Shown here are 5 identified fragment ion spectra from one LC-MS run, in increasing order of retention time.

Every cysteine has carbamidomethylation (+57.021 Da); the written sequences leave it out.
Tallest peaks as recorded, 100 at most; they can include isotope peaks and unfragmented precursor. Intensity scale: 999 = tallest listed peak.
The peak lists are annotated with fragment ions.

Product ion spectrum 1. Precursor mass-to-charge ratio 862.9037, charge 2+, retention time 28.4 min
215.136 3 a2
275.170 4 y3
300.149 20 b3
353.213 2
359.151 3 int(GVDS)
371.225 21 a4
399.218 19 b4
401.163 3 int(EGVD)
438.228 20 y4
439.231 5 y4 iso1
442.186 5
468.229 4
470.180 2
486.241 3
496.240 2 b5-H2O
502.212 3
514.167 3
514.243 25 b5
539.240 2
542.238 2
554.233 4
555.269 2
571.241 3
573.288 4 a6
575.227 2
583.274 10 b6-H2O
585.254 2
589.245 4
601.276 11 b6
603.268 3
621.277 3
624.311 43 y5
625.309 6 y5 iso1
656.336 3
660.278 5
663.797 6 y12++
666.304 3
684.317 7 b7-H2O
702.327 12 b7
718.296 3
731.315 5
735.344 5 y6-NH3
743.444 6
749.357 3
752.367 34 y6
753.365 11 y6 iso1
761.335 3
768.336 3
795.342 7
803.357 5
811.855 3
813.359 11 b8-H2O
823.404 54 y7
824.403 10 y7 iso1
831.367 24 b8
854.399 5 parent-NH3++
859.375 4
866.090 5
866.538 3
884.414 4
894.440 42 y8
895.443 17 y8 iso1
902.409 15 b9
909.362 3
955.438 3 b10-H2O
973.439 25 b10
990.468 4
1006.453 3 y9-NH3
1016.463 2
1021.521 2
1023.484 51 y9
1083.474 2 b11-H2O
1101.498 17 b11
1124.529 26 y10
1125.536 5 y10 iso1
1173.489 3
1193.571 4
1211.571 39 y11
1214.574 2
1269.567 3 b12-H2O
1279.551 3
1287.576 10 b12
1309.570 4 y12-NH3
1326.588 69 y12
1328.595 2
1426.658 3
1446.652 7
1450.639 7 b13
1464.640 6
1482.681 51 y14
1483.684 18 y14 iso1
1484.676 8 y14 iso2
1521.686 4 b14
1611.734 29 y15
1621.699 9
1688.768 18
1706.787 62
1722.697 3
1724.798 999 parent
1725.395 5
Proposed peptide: LEGVDSTEAAQWYAGK, probability 0.99
Calculated mass: 1723.8053 Da; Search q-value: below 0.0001

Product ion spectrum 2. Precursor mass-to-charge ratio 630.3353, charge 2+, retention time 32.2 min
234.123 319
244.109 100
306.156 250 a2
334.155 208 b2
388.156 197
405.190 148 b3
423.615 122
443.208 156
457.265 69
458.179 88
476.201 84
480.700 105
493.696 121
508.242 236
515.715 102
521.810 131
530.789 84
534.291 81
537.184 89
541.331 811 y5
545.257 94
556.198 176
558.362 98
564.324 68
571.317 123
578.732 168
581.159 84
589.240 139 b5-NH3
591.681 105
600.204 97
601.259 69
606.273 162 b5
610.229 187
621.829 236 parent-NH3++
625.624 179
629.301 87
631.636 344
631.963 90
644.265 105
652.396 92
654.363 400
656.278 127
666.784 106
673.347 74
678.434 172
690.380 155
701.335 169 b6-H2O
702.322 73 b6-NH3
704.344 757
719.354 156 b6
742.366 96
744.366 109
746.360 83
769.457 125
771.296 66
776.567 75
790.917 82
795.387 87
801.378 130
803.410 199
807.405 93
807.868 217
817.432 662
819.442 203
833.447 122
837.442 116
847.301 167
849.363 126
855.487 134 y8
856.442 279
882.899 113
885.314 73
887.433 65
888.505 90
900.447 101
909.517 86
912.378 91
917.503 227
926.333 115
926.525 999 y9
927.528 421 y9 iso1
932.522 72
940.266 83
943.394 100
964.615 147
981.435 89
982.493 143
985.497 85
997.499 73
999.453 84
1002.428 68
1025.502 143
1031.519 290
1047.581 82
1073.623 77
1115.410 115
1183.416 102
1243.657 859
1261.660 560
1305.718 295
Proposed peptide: WFASNLPPLSK, probability 0.90
Calculated mass: 1258.6710 Da; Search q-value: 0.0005

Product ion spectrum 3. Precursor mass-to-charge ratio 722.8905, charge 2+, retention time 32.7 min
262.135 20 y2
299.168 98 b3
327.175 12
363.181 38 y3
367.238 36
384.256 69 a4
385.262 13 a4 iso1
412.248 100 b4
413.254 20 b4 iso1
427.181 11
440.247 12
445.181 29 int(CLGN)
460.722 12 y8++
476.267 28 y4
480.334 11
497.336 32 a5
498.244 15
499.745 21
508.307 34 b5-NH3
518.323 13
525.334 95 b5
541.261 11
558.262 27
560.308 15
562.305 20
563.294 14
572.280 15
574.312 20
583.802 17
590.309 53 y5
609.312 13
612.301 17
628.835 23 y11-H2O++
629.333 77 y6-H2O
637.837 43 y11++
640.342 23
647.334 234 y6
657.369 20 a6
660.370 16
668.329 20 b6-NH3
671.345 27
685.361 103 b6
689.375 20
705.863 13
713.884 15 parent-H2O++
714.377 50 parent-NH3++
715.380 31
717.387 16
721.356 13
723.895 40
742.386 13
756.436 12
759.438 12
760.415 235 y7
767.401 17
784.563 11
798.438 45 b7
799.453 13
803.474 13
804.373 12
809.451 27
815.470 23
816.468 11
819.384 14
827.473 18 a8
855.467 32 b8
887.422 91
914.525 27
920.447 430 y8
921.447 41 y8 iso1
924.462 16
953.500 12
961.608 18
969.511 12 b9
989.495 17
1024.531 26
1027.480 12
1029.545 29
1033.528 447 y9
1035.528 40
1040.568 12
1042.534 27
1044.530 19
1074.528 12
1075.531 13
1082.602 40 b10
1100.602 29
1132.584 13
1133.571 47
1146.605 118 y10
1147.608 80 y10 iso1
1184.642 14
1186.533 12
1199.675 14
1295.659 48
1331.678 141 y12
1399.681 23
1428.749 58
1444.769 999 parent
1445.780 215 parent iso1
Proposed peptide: IGQILCLGNITDK, probability 0.99
Calculated mass: 1443.7756 Da; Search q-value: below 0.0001

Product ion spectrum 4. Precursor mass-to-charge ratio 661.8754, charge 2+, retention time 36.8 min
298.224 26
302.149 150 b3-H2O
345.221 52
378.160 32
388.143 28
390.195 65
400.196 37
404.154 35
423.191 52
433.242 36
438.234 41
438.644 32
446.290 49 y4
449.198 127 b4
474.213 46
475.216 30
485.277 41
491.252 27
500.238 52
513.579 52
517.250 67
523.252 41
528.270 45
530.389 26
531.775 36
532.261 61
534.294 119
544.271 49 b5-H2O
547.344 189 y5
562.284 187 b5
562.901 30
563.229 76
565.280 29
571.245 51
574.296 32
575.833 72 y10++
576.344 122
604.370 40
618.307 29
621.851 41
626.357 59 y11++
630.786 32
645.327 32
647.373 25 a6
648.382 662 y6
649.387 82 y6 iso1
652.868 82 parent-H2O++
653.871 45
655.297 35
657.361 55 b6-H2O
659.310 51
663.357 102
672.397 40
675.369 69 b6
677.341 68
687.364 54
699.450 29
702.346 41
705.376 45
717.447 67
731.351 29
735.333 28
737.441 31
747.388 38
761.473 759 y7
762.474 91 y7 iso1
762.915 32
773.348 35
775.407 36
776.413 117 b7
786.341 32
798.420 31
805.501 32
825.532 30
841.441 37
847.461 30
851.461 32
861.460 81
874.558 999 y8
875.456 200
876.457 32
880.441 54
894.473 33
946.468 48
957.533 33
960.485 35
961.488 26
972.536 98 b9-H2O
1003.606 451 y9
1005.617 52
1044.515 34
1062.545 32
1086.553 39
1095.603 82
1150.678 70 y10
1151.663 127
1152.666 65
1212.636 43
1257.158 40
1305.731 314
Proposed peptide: ATFELITTIVSK, probability 0.99
Calculated mass: 1321.7493 Da; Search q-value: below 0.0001

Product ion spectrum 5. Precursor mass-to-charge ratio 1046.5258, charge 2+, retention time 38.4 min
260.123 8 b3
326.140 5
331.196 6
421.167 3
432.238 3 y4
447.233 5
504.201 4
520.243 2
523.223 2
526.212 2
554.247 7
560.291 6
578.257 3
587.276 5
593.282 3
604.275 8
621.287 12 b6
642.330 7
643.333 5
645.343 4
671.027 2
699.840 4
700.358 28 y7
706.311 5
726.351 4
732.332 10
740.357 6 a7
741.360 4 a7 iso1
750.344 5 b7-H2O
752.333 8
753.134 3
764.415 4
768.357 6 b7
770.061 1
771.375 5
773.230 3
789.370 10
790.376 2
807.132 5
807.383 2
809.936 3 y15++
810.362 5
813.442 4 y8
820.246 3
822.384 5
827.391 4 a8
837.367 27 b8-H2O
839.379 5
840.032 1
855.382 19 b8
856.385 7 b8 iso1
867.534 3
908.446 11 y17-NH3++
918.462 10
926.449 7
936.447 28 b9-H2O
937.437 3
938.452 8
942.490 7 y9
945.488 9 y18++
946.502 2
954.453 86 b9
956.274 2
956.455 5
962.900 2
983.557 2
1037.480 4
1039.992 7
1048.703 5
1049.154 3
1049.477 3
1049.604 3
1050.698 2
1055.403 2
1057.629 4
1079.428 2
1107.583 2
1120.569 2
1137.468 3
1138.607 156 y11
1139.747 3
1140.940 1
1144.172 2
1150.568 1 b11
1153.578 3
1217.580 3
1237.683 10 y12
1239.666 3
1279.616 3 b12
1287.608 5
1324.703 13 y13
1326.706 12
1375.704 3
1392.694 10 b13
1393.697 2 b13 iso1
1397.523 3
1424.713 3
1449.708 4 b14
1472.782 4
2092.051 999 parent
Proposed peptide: TTGVDFFSVPVELGPNGVEK, probability 0.90
Calculated mass: 2091.0524 Da; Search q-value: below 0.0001

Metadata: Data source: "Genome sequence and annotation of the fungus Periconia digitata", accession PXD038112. This one is from Periconia digitata. Conditions of this sample: strain: Y3 (CNCM I-4278); material: mycelium. Cleaved with trypsin. Instrument | timsTOF Pro.